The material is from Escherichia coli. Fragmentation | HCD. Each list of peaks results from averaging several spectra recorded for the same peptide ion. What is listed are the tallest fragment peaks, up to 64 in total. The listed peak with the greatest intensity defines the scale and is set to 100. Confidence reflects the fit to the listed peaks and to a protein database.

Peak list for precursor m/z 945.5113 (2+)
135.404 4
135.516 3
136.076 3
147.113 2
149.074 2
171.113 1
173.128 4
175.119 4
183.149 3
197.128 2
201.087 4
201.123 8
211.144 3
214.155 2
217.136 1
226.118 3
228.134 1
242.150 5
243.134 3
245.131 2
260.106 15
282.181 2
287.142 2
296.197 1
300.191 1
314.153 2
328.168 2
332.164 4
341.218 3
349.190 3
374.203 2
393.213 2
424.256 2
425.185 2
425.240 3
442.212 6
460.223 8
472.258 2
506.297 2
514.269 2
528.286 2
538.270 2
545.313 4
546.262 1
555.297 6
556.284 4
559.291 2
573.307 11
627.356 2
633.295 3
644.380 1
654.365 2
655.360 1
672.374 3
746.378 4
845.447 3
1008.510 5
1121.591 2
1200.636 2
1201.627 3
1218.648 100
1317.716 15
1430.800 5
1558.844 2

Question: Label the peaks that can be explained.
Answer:
ion	m/z
y1 +R	175.119
y5	546.262
y6 +S	633.295
y7 +L	746.378
y8 +V	845.447
y9 +Y	1008.510
y10 +I	1121.591
y11 +P	1218.648
y12 +V	1317.716
y13 +L	1430.800
b2 +SL	201.123
b3 +M	332.164
b4 +Q	460.223
b5 +L	573.307
b6 +V	672.374
y11-H2O	1200.636
y11-NH3	1201.627
b3-H2O	314.153
b4-H2O	442.212
b5-H2O	555.297
b5-NH3	556.284
b6-H2O	654.365
a2	173.128
a5	545.313
a6	644.380
int PI-CO	183.149
int VP	197.128
int PI	211.144
int QL-CO	214.155
int LM-CO	217.136
int QL	242.150
int LM	245.131
int MQ	260.106
int VLS-H2O	282.181
int VLS	300.191
int QLV	341.218
int PIY	374.203
int MQLV	472.258
imm(Y)	136.076
b6-H2O 13C	655.360

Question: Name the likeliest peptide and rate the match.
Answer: {"SLMQLVPIYVLSANGER": "99%"}

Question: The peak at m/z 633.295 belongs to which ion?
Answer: What appears at m/z 633.295 is y6, namely the last 6 residues (SANGER), charge 1+.

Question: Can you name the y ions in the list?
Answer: y1, y5, y6, y7, y8, y9, y10, y11, y12 and y13.